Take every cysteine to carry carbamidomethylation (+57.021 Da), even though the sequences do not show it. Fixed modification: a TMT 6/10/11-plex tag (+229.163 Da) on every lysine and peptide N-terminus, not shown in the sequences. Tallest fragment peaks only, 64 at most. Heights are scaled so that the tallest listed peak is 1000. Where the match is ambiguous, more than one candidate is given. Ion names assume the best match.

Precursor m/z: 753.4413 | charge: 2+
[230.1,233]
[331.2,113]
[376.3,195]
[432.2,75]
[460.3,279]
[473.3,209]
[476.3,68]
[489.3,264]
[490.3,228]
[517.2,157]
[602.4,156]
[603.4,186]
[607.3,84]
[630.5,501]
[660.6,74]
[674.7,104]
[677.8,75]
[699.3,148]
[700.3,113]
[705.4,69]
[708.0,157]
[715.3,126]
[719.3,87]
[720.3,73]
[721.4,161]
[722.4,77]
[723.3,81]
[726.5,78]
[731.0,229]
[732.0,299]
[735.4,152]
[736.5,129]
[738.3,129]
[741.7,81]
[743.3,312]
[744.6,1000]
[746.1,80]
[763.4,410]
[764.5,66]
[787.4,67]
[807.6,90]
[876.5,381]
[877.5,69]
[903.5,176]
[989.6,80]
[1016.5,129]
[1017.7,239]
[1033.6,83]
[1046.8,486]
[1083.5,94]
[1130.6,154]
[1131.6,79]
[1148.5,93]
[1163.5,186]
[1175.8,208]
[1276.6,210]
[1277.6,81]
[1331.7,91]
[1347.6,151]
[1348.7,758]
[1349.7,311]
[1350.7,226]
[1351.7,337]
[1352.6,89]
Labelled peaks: b1 (331.2); y1 (376.3); a2 (432.2); b2 (460.3); y2-NH3 (473.3); a3 (489.3); y2 (490.3); b3 (517.2); y3 (603.4); b4 (630.5); b5-NH3 (726.5); b5 (743.3); prec-H2O 2+ (744.6); y4 (763.4); y4 isotope (764.5); y5 (876.5); y5 isotope (877.5); b6 (903.5); y6 (989.6); b7 (1016.5); y7 (1046.8); b8 (1130.6); b8 isotope (1131.6)
Suggested sequence: TEGLICLNK (confidence 99%)
PTMs: only the fixed ones
Chemical formula: C60[13C]8H118N14[15N]2O19S
Theoretical neutral mass: 1504.8689 Da
Precursor mass error: -0.6 ppm
Share of listed intensity explained: 47%
Bonds covered: 8 of 8
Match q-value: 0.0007
Protein match: Mucin-5AC (MUC5AC, P98088)
Specificity: one end was not made by the enzyme
Order not fixed by the main ion series: none

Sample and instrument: The biological source of the sample is Homo sapiens. Sample details: material: bronchoalveolar lavage fluid supernatant; mixed groups: active TB pretreatment and end of treatment in one TMT set; extract: albumin and IgG depleted, C18 StageTip fractionated peptides; fraction: fraction 6. Protease for the digest: trypsin. These are CID spectra acquired on Orbitrap Fusion Lumos. Low-resolution MS/MS; allow 0.5 m/z on fragment masses.